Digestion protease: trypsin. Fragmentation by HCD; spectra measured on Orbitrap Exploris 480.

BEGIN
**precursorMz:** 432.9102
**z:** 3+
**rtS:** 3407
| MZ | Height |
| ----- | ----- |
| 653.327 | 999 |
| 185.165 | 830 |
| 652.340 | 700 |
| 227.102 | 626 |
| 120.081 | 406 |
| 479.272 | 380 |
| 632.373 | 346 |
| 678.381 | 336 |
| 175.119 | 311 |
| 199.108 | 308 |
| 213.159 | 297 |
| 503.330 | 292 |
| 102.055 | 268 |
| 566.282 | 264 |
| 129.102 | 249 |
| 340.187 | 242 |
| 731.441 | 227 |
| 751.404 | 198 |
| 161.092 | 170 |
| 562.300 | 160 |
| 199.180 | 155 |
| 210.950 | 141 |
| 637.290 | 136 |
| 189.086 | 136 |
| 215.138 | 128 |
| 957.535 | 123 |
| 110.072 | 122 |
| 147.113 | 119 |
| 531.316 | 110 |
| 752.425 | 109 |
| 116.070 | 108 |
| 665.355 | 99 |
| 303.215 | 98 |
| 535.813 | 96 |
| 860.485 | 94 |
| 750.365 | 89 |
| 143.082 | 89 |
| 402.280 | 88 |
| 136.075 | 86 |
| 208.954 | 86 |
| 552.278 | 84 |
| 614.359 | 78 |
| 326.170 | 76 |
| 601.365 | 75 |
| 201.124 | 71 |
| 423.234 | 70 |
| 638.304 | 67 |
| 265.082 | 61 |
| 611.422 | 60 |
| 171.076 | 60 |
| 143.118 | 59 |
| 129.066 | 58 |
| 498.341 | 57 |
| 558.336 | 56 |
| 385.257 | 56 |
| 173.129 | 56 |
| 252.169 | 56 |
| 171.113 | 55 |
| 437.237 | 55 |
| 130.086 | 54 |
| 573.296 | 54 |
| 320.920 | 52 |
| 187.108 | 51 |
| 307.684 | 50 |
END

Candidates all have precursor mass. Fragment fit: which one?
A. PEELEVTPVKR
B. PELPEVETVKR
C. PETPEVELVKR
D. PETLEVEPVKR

Option B, PELPEVETVKR. The b and y ions that match come to 5 for A, 16 for B, 5 for C and 5 for D.

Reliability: 99%
Ion assignments: imm(E) 102.055 | y1 175.119 | a2 199.108 | b2 227.102 | y4(2+) 252.169 | y2 303.215 | y5-H2O(2+) 307.684 | internal-PEV 326.170 | b3 340.187 | y3-NH3 385.257 | y3 402.280 | b4 437.237 | y8(2+) 479.272 | y4 503.330 | y9(2+) 535.813 | b5 566.282 | y5-H2O 614.359 | y5 632.373 | b6 665.355 | y6 731.441 | y7 860.485 | y8 957.535